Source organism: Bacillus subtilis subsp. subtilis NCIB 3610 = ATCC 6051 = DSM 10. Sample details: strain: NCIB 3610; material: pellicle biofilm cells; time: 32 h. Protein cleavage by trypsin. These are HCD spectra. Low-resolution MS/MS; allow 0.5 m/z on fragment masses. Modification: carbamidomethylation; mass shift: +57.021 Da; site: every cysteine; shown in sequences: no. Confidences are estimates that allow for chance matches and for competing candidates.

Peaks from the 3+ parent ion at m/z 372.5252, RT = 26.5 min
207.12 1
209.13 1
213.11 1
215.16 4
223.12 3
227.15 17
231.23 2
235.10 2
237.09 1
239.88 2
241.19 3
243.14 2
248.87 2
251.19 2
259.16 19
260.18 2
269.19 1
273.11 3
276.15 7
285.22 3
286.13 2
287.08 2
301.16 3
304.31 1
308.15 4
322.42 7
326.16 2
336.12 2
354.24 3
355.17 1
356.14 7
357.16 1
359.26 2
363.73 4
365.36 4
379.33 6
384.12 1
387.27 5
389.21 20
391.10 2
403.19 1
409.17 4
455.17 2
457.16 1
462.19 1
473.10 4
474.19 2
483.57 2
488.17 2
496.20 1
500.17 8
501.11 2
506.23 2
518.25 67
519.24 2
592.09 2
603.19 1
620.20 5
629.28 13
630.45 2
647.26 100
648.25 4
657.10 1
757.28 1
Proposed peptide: HYGDFHVLK (prob. 0.90)
PTMs: none
Elemental formula: C53H74N14O13
Mass error: -2.0 ppm
Matched intensity: 5%
Bond coverage: 3 of 8
From protein: Glutamine transport ATP-binding protein GlnQ (glnQ, O34677)
Measured neutral mass: 1114.554 Da
What each peak is: y4^2 = 248.87; a2 = 273.11; b2 = 301.16; b4 = 473.10; b4 isotope = 474.19; b5 = 620.20